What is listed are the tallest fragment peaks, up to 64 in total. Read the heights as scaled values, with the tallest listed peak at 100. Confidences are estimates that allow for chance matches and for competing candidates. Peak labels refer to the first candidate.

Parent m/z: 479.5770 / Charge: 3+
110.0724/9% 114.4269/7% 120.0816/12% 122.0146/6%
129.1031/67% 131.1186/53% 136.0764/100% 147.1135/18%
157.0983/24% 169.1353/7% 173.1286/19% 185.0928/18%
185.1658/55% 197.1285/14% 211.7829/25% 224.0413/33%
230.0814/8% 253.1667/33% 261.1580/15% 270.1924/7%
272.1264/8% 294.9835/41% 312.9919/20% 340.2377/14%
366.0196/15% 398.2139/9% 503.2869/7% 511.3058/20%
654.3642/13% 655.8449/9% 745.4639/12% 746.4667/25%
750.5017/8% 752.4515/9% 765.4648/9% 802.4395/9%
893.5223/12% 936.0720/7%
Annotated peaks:
147.1135,y1
261.1580,y2
398.2139,y3
511.3058,y4
752.4515,y7
185.0928,b2
272.1264,b3
129.1031,y1-H2O
157.0983,a2
110.0724,imm(H)
136.0764,imm(Y)
Ranked matches: {"SPSSYYGAIIHNK": "99%"}
Monoisotopic mass: 1435.7096 Da
Precursor error: -0.3 ppm
Share of listed intensity explained: 38%
Bond coverage: 7 of 12
Source protein: Poly(glycerol-phosphate) alpha-glucosyltransferase (tagE, P13484)
Residues: 266-278
Species: Bacillus subtilis
Observed mass: 1435.709 Da
Order not shown by the fragments: S1-P2, S4-Y6, G7-I9

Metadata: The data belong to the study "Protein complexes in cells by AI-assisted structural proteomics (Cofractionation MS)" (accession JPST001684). Sample: Bacillus subtilis subsp. subtilis str. 168. The study maps protein–protein interactions in Bacillus subtilis by combining in-cell crosslinking MS, co-fractionation MS and AlphaFold-Multimer structure prediction. In this co-fractionation dataset, lysates of cells crosslinked in vivo with DSSO and of untreated cells (three replicates each) were separated by size exclusion chromatography and fractions analysed by label-free LC-MS/MS to compare co-elution profiles. Experimental condition: strain: 168. Cleavage enzyme: trypsin. The instrument used was Q Exactive.